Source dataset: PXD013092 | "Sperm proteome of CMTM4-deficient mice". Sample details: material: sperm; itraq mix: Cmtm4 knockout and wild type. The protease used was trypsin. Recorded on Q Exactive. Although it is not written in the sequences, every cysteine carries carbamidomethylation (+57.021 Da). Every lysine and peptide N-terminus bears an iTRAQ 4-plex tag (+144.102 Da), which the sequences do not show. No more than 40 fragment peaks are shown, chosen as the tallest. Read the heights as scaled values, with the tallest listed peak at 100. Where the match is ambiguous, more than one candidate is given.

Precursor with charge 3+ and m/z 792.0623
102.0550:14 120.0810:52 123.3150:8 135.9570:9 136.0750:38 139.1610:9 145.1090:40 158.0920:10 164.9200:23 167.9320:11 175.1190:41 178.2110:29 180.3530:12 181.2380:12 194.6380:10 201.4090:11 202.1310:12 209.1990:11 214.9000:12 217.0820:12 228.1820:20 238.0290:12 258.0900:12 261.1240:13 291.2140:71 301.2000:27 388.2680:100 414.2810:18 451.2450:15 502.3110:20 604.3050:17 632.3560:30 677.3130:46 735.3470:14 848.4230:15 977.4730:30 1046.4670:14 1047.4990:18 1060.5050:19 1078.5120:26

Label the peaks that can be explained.
- y1 +K, 291.2140
- y2 +P, 388.2680
- y2^2+, 194.6380
- y3 +N, 502.3110
- b1 +G, 202.1310
- b2 +V, 301.2000
- b3 +I, 414.2810
- b4 +W(diox), 632.3560
- b6 +SE, 848.4230
- b7 +E, 977.4730
- b8 +T, 1078.5120
- b8-H2O, 1060.5050
- int(SE), 217.0820
- immonium E, 102.0550
- immonium Y, 136.0750
- intact tag, 145.1090

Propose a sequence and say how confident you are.
GVIW(diox)SEETLM(ox)EYLENPK
Chance of being right: 0.90

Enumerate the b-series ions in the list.
b1, b2, b3, b4, b6, b7 and b8.

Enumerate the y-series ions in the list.
y1, y2 and y3.

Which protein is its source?
Cytochrome c, testis-specific (Cyct, P00015), residues 57 to 73.

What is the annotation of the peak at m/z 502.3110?
Ion y3 is the peak at m/z 502.3110: the last 3 residues (NPK), charge 1+.